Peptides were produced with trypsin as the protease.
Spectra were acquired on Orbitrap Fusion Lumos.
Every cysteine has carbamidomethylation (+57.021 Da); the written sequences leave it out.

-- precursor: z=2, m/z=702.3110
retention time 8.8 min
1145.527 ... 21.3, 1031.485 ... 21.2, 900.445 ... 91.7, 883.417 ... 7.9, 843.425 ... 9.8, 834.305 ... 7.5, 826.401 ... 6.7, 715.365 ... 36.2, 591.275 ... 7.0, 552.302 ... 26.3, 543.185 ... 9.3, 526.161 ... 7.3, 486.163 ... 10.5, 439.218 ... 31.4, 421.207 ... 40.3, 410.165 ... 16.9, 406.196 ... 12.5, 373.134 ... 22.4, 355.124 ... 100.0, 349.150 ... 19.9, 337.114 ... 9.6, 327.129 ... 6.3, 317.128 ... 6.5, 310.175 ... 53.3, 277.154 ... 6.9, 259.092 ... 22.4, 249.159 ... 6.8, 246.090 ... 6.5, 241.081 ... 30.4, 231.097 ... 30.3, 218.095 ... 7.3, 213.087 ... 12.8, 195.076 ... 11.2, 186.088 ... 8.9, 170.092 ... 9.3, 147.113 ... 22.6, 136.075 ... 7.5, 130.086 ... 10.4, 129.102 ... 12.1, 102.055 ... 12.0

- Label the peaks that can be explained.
  147.113 y1, 310.175 y2, 439.218 y3, 552.302 y4, 715.365 y5, 843.425 y6, 900.445 y7, 1031.485 y8, 1145.527 y9, 259.092 b2, 373.134 b3, 129.102 y1-H2O, 130.086 y1-NH3, 421.207 y3-H2O, 826.401 y6-NH3, 883.417 y7-NH3, 241.081 b2-H2O, 355.124 b3-H2O, 486.163 b4-H2O, 543.185 b5-H2O, 834.305 b7-H2O, 102.055 a1, 231.097 a2, 186.088 int(GQ), 218.095 int(NM-CO), 246.090 int(NM), 249.159 int(YI-CO), 277.154 int(YI), 317.128 int(MGQ), 349.150 int(GQY), 406.196 int(YIE), 136.075 imm. Y

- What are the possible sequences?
  EENMGQYIEYK (confident)

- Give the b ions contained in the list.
  b2 and b3.

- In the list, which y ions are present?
  y1, y2, y3, y4, y5, y6, y7, y8 and y9.

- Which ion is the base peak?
  The ion observed at m/z 355.124 is b3-H2O. It represents the first 3 residues (EEN), charge 1+ after loss of water.